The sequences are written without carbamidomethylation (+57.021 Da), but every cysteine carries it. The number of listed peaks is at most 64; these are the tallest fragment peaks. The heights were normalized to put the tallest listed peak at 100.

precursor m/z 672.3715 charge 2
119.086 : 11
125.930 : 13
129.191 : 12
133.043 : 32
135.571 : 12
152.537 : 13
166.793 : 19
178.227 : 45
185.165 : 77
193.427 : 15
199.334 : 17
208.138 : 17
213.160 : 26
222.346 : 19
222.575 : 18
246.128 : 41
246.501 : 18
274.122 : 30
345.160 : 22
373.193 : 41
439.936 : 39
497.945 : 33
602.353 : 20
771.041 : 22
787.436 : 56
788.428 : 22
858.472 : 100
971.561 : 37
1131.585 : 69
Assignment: VICLAANILDNK
Estimated confidence: probable, 90%
Chemical formula: C58H102N16O18S
Calculated mass: 1342.7279 Da
Precursor mass error: +0.4 ppm
Intensity explained: 61%
From protein: Cation transporting ATPase, putative (PBANKA_0211900, A0A509AGS0)
Order not shown by the fragments: V1-I2, A6-N7, I8-K12
Annotated peaks: y8 at 858.472, a2 at 185.165, y10 at 1131.585, y7 at 787.436, b3 at 373.193, internal IC-CO at 246.128, y9 at 971.561, imm(C(cam)) at 133.043, internal IC at 274.122, b2 at 213.160, internal CLA at 345.160, y5 at 602.353

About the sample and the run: Source organism: Plasmodium berghei ANKA. The study examines how the cGMP-dependent protein kinase PKG controls calcium signals in malaria parasites through its partner protein ICM1. Phosphoproteomic analysis in Plasmodium berghei gametocytes maps a densely phosphorylated ICM1 region whose phosphorylation depends on PKG activity. The proteins had been digested by trypsin. Mass spectrometer: Orbitrap Fusion Lumos.